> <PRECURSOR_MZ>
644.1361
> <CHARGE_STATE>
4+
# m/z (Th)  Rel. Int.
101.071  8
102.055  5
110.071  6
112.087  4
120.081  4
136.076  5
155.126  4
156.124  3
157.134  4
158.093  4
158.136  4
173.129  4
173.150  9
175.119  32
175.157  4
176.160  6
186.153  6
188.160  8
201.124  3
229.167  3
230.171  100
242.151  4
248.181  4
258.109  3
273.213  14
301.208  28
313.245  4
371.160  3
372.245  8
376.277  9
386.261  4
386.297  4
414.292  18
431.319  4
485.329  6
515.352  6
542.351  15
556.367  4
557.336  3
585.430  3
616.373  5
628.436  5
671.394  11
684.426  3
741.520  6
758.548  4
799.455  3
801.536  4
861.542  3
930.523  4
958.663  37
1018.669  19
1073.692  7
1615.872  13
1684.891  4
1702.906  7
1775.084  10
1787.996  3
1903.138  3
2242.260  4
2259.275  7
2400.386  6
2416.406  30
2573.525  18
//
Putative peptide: (+229.16)-ALQEQGGK(+229.16)TEDSILLK(+229.16)R (99%)
PTMs: a TMT 6/10/11-plex tag on the N-terminus, a TMT 6/10/11-plex tag on K8 and a TMT 6/10/11-plex tag on K16 | Formula: C104[13C]12H200N27[15N]3O34 | Calculated monoisotopic mass: 2572.5157 Da | Error: -0.2 ppm | Bonds covered: 10 of 16 | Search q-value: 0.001 | Protein: Isoform 2 of Protein Hook homolog 2 (HOOK2, Q96ED9-2) | Measured neutral mass: 2572.515 Da | Stretches of unproven order: G6-E10, L14-K16
Assigned peaks:
mz,ion
101.07,Imm-Q
102.06,Imm-E
112.09,Imm-R-NH3
158.09,y1-NH3+
175.12,y1+
230.17,whole tag
273.21,a1+
301.21,b1+
386.30,a2+
414.29,b2+
515.35,y2-NH3+
542.35,b3+
628.44,y3-NH3+
671.39,b4+
741.52,y4-NH3+
758.55,y4+
799.46,b5+
958.66,y6+
1073.69,y7+
1615.87,b11+
1684.89,b12-H2O+
1702.91,b12+
1775.08,y12+
1903.14,y13+
2573.53,p+

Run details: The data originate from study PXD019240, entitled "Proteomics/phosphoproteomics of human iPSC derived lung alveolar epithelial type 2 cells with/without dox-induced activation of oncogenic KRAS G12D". Sample source (organism): Homo sapiens. Sample conditions: strain: iPSC line with NKX2-1 GFP and SFTPC tdTomato reporters; material: iPSC-derived alveolar epithelial type 2 cells; genotype: doxycycline-inducible KRAS G12D in AAVS1; extract: whole proteome; tmt mix: doxycycline vs vehicle. Proteolysis was carried out with trypsin. Source instrument: Q Exactive HF-X. Note that fragments of known charge are reported as if singly charged.